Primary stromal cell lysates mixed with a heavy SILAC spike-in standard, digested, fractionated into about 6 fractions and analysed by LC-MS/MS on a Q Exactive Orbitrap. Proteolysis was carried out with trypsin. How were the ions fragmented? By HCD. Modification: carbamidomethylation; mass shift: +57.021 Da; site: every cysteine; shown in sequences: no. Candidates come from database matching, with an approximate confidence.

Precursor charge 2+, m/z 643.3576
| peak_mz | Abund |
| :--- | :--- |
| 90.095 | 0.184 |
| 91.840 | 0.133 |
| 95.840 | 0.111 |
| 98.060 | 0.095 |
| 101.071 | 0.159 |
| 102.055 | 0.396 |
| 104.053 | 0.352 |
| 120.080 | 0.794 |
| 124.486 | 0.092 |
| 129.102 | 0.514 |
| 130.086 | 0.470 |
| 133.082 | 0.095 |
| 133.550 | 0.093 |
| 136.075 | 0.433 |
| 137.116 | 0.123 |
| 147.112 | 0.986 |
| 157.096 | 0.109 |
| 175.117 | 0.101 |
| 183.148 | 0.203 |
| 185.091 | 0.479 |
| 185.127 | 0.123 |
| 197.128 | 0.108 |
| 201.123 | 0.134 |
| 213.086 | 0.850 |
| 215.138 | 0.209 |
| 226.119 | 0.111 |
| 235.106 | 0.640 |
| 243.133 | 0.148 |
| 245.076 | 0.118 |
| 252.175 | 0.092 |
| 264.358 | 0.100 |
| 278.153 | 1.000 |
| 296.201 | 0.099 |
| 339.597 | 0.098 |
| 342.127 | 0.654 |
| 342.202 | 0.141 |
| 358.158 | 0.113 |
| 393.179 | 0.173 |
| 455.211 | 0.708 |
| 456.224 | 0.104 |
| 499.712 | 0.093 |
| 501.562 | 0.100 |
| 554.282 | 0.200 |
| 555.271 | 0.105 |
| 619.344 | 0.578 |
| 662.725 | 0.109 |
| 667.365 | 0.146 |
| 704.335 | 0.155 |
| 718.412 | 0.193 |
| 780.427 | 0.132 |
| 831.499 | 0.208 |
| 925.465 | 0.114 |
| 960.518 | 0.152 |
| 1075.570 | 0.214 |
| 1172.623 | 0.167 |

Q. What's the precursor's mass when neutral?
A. The m/z less the proton mass (1.00728), all multiplied by 2, is 1284.701 Da.

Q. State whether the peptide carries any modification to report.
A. Affirmative: deamidation on Q4.

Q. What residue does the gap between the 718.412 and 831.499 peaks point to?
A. Subtraction gives 113.087, which matches the residue mass of leucine or isoleucine (L/I) (113.084).

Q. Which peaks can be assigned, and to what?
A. 147.112 -> y1 | 278.153 -> y2 | 393.179 -> y3 | 619.344 -> y5 | 718.412 -> y6 | 831.499 -> y7 | 1075.570 -> y9 | 1172.623 -> y10 | 455.211 -> b4 | 667.365 -> b6 | 129.102 -> y1-H2O | 130.086 -> y1-NH3 | 183.148 -> a2 | 342.127 -> int(PDQ[Deamidated]) | 342.202 -> int(Q[Deamidated]LV) | 358.158 -> int(DQ[Deamidated]L) | 554.282 -> int(PDQ[Deamidated]LV) | 104.053 -> imm M

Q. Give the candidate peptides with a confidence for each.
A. {"IPDQ[Deamidated]LVILDMK": "99%"}

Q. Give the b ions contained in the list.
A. b4 and b6.

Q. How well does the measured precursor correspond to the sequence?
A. The calculated m/z equals 643.3572; accordingly, the error equals +0.6 ppm.

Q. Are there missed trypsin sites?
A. Count: 0.